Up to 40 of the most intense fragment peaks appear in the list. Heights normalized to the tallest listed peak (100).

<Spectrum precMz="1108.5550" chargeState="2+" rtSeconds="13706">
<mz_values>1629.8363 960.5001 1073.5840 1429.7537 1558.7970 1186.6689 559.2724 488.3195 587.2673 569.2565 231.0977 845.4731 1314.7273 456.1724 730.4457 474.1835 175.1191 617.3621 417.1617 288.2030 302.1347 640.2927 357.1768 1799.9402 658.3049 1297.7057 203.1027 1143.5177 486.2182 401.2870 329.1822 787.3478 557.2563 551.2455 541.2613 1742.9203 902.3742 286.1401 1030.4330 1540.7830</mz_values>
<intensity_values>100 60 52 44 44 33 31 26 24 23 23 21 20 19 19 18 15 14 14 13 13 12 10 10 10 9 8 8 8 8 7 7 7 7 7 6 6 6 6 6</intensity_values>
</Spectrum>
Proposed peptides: {"TEADGIAEDQLIDDLESLLR": "99%"}
PTMs: none
Elemental formula: C93H154N24O38
Theoretical neutral mass: 2215.0856 Da
Intensity explained: 96%
Bonds covered: 18 of 19
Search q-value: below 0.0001
Peak assignments:
mz,ion
175.1191,y1
288.2030,y2
401.2870,y3
488.3195,y4
617.3621,y5
730.4457,y6
845.4731,y7
960.5001,y8
1073.5840,y9
1186.6689,y10
1314.7273,y11
1429.7537,y12
1558.7970,y13
1629.8363,y14
1742.9203,y15
1799.9402,y16
231.0977,b2
302.1347,b3
417.1617,b4
474.1835,b5
587.2673,b6
658.3049,b7
787.3478,b8
902.3742,b9
1030.4330,b10
1143.5177,b11
1297.7057,y11-NH3
1540.7830,y13-H2O
456.1724,b5-H2O
569.2565,b6-H2O
640.2927,b7-H2O
203.1027,a2
559.2724,a6
286.1401,internal DGI
357.1768,internal DQL
486.2182,internal EDQL

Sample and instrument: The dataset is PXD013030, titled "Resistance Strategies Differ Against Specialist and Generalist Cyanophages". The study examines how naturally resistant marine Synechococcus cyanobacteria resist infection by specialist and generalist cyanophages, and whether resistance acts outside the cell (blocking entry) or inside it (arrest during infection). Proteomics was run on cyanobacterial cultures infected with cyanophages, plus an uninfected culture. Sample conditions: organism: Synechococcus; treatment: cyanophage infection. Protein cleavage by trypsin. Instrument: Q Exactive (fragmentation by HCD).